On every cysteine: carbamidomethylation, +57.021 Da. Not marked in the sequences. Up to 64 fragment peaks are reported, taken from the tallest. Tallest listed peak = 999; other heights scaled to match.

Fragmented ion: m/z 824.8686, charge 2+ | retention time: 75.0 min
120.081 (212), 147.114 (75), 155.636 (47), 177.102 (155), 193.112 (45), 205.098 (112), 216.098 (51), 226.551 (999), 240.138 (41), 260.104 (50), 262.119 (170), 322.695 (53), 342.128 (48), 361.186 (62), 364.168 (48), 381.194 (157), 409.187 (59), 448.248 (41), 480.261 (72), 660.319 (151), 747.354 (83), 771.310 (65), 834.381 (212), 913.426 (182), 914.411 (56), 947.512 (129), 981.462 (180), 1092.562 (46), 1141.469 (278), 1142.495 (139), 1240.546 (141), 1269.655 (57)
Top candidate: GFGFVCFSSPDEATK (near certain)
Modified residues: only the fixed ones
Monoisotopic mass: 1647.7239 Da
Share of listed intensity explained: 49%
Backbone bonds with an ion: 10 of 14
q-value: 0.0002
Order not shown by the fragments: G1-F2, P10-D11, E12-T14
Ion assignments: 1141.47 y10+ | 834.38 y8+ | 120.08 Imm-F | 981.46 y9+ | 262.12 b3+ | 381.19 a4+ | 177.10 a2+ | 660.32 y6+ | 1240.55 y11+ | 205.10 b2+ | 747.35 y7+ | 147.11 y1+ | 409.19 b4+ | 342.13 internal-PDE | 448.25 y4+

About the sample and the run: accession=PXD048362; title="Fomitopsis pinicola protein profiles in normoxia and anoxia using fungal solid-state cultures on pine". Source species: Fomitopsis pinicola. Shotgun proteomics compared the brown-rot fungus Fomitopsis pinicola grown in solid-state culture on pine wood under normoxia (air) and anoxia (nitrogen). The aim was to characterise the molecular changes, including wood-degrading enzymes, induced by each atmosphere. Enzymatic digestion was performed using trypsin. Instrument: Orbitrap Exploris 480.